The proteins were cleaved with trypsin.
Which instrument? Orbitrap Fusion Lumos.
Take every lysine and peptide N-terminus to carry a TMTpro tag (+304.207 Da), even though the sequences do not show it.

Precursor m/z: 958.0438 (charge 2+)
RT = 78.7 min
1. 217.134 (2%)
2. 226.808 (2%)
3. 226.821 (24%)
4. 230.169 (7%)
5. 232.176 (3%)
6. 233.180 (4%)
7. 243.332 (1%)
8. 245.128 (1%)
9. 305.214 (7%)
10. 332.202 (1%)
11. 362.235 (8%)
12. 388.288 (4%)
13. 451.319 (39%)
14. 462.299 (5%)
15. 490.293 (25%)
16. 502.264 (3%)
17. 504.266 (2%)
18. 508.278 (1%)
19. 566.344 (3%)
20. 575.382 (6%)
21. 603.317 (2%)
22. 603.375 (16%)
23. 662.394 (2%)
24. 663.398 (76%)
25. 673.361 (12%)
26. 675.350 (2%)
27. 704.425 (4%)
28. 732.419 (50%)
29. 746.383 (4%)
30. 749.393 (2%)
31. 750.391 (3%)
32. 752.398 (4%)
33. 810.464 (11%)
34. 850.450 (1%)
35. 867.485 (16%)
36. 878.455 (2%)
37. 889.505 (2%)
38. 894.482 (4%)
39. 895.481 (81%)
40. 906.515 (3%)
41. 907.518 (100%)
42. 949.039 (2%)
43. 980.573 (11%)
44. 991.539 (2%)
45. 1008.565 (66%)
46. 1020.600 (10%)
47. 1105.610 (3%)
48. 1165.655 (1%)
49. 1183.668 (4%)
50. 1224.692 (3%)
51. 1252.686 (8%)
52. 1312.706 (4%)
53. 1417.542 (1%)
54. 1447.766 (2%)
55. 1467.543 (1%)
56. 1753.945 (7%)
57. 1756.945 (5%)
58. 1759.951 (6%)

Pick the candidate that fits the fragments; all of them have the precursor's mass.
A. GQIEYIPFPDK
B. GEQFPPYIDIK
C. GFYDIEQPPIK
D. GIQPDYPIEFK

The peptide is GQIEYIPFPDK (A). Matches among the b and y ions: 16 for A, 2 for B, 2 for C and 4 for D.

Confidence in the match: secure
Peak identities:
ion	m/z
y1	451.32
y2	566.34
y3	663.40
y4	810.46
y5	907.52
y6	1020.60
y7	1183.67
y8	1312.71
b1	362.24
b2	490.29
b3	603.38
b4	732.42
b5	895.48
b6	1008.57
b7	1105.61
b8	1252.69
y5-H2O	889.51
y7-H2O	1165.66
b5-NH3	878.46
b6-NH3	991.54
a2	462.30
a3	575.38
a4	704.43
a5	867.49
a6	980.57
a8	1224.69
parent-H2O^2+	949.04
internal-PF-CO	217.13
internal-PF	245.13
tag ion	305.21